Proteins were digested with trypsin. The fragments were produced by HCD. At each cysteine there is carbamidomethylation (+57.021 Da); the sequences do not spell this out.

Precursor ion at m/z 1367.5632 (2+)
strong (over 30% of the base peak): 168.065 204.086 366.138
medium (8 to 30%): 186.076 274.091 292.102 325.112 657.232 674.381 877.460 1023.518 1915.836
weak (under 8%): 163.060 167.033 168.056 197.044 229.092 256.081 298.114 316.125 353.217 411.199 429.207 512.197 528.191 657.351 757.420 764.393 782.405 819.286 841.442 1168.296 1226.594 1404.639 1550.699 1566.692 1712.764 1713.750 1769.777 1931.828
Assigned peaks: {"b3 +GGN": 229.092, "b5 +LS": 429.207, "b5-18": 411.199, "ox HexNAc-2H2O": 168.065, "ox HexNAc-H2O": 186.076, "ox HexNAc": 204.086, "ox NeuAc-H2O": 274.091, "ox NeuAc": 292.102, "ox HexHexNAc": 366.138, "ox HexHexNAcFuc": 512.197, "ox Hex2HexNAc": 528.191, "ox HexHexNAcNeuAc": 657.232, "Y0": 674.381, "Y1": 877.460, "Y1+Fuc": 1023.518, "Y2+Fuc": 1226.594, "Y4": 1404.639, "Y5": 1566.692}
Proposed peptide: GGN[+2059.7349]LSVK
Confidence: 90%
Modified residues: an N-glycan of composition HexNAc4Hex5Fuc1NeuAc1 on N3; Calculated monoisotopic mass: 2733.1108 Da; Explained intensity: 82%; Observed mass: 2733.112 Da; Stretches of unproven order: G1-N3, L4-S5, V6-K7